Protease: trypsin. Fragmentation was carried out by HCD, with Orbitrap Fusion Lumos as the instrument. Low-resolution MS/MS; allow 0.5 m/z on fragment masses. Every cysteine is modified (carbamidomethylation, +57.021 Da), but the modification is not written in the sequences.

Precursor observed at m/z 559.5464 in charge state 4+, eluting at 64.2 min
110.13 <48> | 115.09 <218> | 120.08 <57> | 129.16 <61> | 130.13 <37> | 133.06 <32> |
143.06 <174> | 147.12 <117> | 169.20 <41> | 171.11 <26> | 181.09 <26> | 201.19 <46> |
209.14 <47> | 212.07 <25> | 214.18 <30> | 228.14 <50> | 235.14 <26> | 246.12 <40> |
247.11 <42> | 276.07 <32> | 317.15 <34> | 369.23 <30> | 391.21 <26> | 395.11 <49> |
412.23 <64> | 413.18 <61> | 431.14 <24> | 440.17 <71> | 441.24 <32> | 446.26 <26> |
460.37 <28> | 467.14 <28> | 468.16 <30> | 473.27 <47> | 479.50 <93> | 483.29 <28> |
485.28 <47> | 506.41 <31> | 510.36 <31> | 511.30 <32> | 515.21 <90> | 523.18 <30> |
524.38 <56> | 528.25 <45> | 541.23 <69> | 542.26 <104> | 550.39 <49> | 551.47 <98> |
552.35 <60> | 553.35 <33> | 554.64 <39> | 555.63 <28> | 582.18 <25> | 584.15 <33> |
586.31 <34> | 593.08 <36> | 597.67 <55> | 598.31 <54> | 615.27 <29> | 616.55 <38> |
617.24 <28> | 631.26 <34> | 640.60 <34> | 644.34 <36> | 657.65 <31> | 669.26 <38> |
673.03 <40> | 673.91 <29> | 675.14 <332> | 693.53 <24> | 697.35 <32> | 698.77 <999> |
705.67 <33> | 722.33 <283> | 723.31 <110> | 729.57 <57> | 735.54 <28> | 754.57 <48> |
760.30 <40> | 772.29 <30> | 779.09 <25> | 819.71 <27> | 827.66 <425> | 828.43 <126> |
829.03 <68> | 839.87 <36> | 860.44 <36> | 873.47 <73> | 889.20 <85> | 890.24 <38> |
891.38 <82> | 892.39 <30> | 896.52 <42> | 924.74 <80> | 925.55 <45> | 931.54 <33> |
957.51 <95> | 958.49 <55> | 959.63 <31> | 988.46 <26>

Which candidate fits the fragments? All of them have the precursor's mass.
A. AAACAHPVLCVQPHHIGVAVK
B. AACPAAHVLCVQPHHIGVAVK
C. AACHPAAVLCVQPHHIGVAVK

Answer: A (AAACAHPVLCVQPHHIGVAVK).

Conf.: 99%
Annotation:
698.77: y19+++
827.66: y15++
675.14: y18+++
722.33: y20+++
115.09: a2
143.06: b2
147.12: y1
957.51: y9
479.50: y9++
891.38: b9
958.49: y9 isotope
473.27: y5
760.30: b8-H2O
246.12: y2
860.44: y8
586.31: y6
317.15: y3
892.39: b9 isotope
582.18: b6